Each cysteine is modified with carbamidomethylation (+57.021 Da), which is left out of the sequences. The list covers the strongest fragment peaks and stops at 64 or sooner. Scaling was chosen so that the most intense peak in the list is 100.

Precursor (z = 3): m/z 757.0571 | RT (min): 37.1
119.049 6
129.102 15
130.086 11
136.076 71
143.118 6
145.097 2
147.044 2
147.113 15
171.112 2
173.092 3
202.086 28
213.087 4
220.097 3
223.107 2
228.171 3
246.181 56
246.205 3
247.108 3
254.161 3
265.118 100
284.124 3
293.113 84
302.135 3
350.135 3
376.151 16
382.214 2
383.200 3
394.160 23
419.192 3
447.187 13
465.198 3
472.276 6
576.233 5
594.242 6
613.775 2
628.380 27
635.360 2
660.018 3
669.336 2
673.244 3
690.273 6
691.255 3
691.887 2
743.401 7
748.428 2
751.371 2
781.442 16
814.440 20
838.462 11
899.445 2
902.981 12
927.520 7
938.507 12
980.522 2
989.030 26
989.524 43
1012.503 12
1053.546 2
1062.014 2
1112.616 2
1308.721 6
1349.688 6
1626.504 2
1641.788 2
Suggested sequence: YETAENPRPVGQLADRPEVK, probability 99%
PTMs: none
Theoretical neutral mass: 2268.1499 Da
Precursor mass error: -0.2 ppm
Bond coverage: 15 of 19
Protein: Reticulon-1 (RTN1, Q16799)
Species: Homo sapiens
Precursor neutral mass: 2268.149 Da
Peaks accounted for: y1 147.113 | y2 246.181 | y4 472.276 | y5 628.380 | y6 743.401 | y7 814.440 | y8 927.520 | y10 1112.616 | y12 1308.721 | y14^2 781.442 | y15^2 838.462 | y16^2 902.981 | y17^2 938.507 | y18^2 989.030 | y19^2 1053.546 | b2 293.113 | b3 394.160 | b4 465.198 | b5 594.242 | b15 1641.788 | b16^2 899.445 | b18^2 1012.503 | b19^2 1062.014 | y1-H2O 129.102 | y1-NH3 130.086 | y2-H2O 228.171 | y18-NH3^2 980.522 | b3-H2O 376.151 | b4-H2O 447.187 | b5-H2O 576.233 | b6-H2O 690.273 | b6-NH3 691.255 | a2 265.118 | precursor-NH3^3 751.371 | internal-TA-CO 145.097 | internal-TA 173.092 | internal-PR 254.161 | internal-ETA-H2O 284.124 | internal-ETA 302.135 | internal-RPE 383.200 | internal-PRPVGQ 635.360 | Imm-Y 136.076 | y18^2 13C 989.524

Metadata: The sample comes from Homo sapiens. Fragmentation type: HCD.